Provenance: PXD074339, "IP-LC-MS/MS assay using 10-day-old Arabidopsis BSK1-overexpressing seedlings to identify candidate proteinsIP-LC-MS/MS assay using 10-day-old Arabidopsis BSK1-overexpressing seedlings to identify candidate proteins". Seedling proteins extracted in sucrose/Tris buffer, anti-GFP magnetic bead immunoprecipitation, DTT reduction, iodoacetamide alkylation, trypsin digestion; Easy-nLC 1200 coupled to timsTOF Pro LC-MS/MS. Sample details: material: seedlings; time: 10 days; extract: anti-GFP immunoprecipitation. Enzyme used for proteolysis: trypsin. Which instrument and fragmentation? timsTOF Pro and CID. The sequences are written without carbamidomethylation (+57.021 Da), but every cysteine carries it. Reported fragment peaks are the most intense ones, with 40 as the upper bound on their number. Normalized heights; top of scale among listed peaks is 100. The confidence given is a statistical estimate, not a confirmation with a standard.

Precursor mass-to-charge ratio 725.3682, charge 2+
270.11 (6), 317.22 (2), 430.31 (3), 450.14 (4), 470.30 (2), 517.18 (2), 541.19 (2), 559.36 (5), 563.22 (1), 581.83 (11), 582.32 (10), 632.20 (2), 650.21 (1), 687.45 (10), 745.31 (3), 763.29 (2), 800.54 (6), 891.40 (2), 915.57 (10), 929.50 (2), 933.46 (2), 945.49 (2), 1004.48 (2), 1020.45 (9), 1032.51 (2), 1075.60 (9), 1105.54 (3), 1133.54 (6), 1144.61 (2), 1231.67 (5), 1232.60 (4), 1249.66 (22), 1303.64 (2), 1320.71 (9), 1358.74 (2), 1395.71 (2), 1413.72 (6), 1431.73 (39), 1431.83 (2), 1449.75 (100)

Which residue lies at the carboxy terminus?
Lysine (K).

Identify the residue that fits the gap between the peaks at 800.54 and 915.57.
Measured gap 115.03 versus residue mass 115.03: a match to aspartate (D).

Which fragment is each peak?
270.11 b3-H2O, 317.22 y3, 430.31 y4, 450.14 SSCD internal, 470.30 KELV internal, 517.18 b5-H2O, 559.36 y5, 581.83 y10(2+), 632.20 b6-H2O, 650.21 b6, 687.45 y6, 800.54 y7, 891.40 b8, 915.57 y8, 1020.45 b9, 1075.60 y9, 1105.54 a10, 1133.54 b10, 1144.61 y10-H2O, 1231.67 y11-H2O, 1232.60 b11, 1249.66 y11, 1303.64 b12, 1320.71 y12, 1449.75 precursor

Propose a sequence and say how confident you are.
EASSCDLKELVAK
Certainty: near certain

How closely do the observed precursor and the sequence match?
The calculated m/z comes out at 725.3663, for an error of +2.6 ppm.